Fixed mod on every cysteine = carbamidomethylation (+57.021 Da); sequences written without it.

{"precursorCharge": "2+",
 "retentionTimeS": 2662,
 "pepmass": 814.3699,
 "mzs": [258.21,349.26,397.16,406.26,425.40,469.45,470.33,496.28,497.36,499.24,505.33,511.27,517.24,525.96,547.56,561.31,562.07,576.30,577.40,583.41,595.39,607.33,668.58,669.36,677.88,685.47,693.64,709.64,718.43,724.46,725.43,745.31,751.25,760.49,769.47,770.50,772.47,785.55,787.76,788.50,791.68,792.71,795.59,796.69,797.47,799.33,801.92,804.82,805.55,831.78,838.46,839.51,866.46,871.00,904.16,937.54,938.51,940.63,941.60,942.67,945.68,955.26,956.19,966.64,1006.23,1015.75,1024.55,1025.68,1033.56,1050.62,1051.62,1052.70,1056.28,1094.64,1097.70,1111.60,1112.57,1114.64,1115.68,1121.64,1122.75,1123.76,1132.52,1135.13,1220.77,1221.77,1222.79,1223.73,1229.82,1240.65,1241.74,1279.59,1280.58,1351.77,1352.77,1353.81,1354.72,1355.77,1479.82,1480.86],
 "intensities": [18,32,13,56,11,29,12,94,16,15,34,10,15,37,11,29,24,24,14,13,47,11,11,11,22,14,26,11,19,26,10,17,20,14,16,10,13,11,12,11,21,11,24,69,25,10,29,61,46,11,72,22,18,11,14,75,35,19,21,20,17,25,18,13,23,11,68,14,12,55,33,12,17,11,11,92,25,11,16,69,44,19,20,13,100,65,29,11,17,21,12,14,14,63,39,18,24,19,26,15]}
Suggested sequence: SSVNESWNEVFSSR (confidence 0.99)
Mods: none; Monoisotopic mass: 1626.7274 Da; Precursor error: -1.3 ppm; Matched intensity: 31%; Cleavages seen: 9 of 13; From protein: oxoglutarate dehydrogenase (succinyl-transferring) (Tb11.01.1740, Q383T1); Location: 68-81; Protein's organism: Trypanosoma brucei; Observed mass: 1626.725 Da; Residues whose order the peaks leave open: S1-V3, S12-R14
Peak assignments:
- y3, 349.26
- y4, 496.28
- y5, 595.39
- y6, 724.46
- y7, 838.46
- y8, 1024.55
- y9, 1111.60
- y10, 1240.65
- y11, 1354.72
- y11++, 677.88
- b5, 517.24
- b9, 1033.56
- b10, 1132.52
- b11, 1279.59
- b5-H2O, 499.24
- b7-H2O, 772.47
- a6, 576.30
- parent-H2O++, 805.55
- y4 isotope, 497.36
- y6 isotope, 725.43
- y7 isotope, 839.51
- y8 isotope, 1025.68
- y9 isotope, 1112.57
- y10 isotope, 1241.74
- b11 isotope, 1280.58
- y11 isotope, 1355.77

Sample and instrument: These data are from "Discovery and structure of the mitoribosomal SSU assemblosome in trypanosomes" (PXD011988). The biological source of the sample is Trypanosoma brucei brucei TREU927. Sample conditions: strain: TREU927; material: affinity-purified mitoribosomal small subunit assembly intermediate. Peptides were produced with trypsin as the protease. MS instrument: LTQ Orbitrap Elite. Fragments were measured at unit resolution, so match them within 0.5 m/z.